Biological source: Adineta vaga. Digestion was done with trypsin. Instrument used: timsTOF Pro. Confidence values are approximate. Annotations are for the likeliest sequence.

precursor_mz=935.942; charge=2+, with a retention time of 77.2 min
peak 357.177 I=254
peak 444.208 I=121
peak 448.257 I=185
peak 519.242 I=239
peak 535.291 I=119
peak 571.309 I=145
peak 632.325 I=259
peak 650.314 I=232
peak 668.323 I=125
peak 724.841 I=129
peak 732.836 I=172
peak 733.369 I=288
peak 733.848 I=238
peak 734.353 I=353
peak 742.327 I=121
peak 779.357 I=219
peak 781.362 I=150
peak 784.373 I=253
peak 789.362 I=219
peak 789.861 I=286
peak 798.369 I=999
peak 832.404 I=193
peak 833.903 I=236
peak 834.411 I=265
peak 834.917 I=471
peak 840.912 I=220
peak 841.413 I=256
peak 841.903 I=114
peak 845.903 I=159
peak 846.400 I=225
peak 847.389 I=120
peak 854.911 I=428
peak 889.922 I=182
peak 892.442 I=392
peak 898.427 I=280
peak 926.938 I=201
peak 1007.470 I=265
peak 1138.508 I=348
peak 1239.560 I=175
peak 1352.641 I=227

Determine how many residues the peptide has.
17 residues long.

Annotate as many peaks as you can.
mz,ion
519.24,y5
632.33,y6
733.37,y7
448.26,b4
535.29,b5
650.31,b6
779.36,b7
892.44,b8
1007.47,b9
1138.51,b10
1239.56,b11
1352.64,b12
733.85,b13 2+
798.37,b14 2+
854.91,b15 2+
898.43,b16 2+
846.40,y8-H2O
847.39,y8-NH3
724.84,b13-H2O 2+
789.36,b14-H2O 2+
789.86,b14-NH3 2+
845.90,b15-H2O 2+
889.92,b16-NH3 2+
926.94,parent-H2O 2+
357.18,internal LNE
444.21,internal NELS
734.35,b13 2+ 13C

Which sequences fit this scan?
YKGVSDELDMTLNELSG 0.99

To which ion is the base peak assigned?
The peak at m/z 798.369 belongs to b14 2+, i.e. the first 14 residues (YKGVSDELDMTLNE), charge 2+.

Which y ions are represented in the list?
y5, y6 and y7.

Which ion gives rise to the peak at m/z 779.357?
The annotation at m/z 779.357 is b7, which stands for the first 7 residues (YKGVSDE), charge 1+.

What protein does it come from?
Tropomyosin (EDS130_LOCUS26412, A0A814XVR1, Adineta ricciae), residues 310 to 326; it is shared, with other genes numbering 2.